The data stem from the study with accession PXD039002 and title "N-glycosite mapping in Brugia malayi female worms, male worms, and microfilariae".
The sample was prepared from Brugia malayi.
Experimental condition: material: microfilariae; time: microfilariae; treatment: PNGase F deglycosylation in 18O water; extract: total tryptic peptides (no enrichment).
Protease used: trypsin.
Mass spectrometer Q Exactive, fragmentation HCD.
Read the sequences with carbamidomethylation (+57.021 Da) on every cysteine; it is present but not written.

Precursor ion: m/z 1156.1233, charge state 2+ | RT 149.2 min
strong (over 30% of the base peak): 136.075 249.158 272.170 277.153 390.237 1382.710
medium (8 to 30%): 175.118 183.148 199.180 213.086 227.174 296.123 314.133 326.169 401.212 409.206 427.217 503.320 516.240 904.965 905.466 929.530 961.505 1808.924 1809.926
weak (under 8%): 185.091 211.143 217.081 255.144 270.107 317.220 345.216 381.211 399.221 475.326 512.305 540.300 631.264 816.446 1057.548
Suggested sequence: YIILPDTIPLDTLLVDDEPR 99%
Mods: none
Calculated monoisotopic mass: 2310.2359 Da
Share of listed intensity explained: 93%
Backbone bonds with an ion: 11 of 19
Protein's organism: Brugia malayi
Order not fixed by the main ion series: Y1-I2, P5-T7, P9-D11, T12-V15
Peak assignments:
* 175.118 = y(1)
* 272.170 = y(2)
* 401.212 = y(3)
* 516.240 = y(4)
* 631.264 = y(5)
* 1057.548 = y(9)
* 1382.710 = y(12)
* 1808.924 = y(16)
* 904.965 = y(16)²⁺
* 961.505 = y(17)²⁺
* 277.153 = b(2)
* 390.237 = b(3)
* 503.320 = b(4)
* 816.446 = b(7)
* 929.530 = b(8)
* 255.144 = y(2)-NH3
* 249.158 = a(2)
* 475.326 = a(4)
* 183.148 = internal-LP-CO
* 185.091 = internal-PD-CO
* 199.180 = internal-II-CO
* 211.143 = internal-LP
* 213.086 = internal-PD
* 217.081 = internal-DT
* 227.174 = internal-II
* 296.123 = internal-PDT-H2O
* 314.133 = internal-PDT
* 326.169 = internal-LPD
* 427.217 = internal-LPDT
* 540.300 = internal-PLDTL
* 136.075 = imm. Y
* 905.466 = y(16)²⁺+i
* 1809.926 = y(16)+i